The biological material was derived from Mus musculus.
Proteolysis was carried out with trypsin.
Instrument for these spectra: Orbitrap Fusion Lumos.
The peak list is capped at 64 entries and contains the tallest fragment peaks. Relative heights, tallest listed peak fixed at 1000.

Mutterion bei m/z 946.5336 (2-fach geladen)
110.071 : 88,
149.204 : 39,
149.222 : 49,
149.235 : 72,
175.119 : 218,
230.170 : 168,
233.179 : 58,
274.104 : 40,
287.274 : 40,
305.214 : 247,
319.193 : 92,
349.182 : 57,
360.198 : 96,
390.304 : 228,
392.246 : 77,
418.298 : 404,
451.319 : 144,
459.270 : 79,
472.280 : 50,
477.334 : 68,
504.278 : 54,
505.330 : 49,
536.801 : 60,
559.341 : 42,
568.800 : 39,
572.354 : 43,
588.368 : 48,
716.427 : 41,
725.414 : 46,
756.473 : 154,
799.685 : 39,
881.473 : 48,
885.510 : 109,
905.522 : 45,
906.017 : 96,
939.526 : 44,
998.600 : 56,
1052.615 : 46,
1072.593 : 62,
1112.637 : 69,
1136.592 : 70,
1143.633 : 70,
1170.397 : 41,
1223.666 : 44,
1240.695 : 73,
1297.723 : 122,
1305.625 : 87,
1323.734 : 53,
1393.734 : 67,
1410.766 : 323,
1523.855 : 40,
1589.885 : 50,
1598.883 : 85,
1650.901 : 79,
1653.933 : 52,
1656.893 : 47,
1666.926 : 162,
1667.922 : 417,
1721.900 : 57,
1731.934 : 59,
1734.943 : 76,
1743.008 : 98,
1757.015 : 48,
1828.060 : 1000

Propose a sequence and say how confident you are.
- [+304.2071]-ISM[+15.9949]QNLEALLVANR | firm, 99%

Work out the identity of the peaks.
175.12,y1
305.21,cleaved tag
360.20,y3
390.30,a1
418.30,b1
459.27,y4
477.33,a2
505.33,b2
572.35,y5
588.37,b3-CH4SO
716.43,b4-CH4SO
756.47,y7
885.51,y8
998.60,y9
1072.59,b7-CH4SO
1112.64,y10
1136.59,b7
1143.63,b8-CH4SO
1223.67,y11-NH3
1240.70,y11
1323.73,y12-CH4SO
1410.77,y13-CH4SO